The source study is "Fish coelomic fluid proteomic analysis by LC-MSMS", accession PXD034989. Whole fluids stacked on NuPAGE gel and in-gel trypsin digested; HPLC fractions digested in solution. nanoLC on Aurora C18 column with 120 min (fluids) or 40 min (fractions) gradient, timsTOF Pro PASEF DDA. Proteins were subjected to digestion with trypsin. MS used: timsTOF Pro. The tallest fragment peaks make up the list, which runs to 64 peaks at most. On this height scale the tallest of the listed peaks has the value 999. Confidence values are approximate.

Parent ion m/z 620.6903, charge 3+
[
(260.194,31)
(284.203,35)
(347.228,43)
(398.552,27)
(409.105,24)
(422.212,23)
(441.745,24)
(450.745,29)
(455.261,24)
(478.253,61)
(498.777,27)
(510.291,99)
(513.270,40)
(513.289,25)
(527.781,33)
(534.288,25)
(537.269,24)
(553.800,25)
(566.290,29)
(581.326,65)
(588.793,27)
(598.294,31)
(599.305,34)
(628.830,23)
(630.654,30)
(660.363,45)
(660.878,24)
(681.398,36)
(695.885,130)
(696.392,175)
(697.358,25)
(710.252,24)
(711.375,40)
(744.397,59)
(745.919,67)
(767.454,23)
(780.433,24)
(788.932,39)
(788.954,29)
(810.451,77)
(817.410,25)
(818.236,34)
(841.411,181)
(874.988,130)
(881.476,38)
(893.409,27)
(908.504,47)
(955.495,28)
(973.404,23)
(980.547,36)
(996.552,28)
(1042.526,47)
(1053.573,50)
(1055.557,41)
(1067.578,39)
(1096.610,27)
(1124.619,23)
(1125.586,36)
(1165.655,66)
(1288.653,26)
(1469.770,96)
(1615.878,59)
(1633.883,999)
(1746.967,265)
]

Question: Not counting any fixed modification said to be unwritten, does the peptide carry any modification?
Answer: Modifications to report: none.

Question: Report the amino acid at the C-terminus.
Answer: Lysine, symbol K.

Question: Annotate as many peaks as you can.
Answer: 260.19 is y2+ | 347.23 is y3+ | 510.29 is y4+ | 534.29 is b11++ | 581.33 is y5+ | 660.36 is y12++ | 695.89 is y13++ | 696.39 is y13++ 13C | 788.93 is y15++ | 908.50 is y8+ | 1067.58 is b11+ | 1615.88 is y16-H2O+ | 1633.88 is y16+ | 1746.97 is y17+

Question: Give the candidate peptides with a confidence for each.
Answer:
  ILGSVASARPDLVAYSIK - 0.99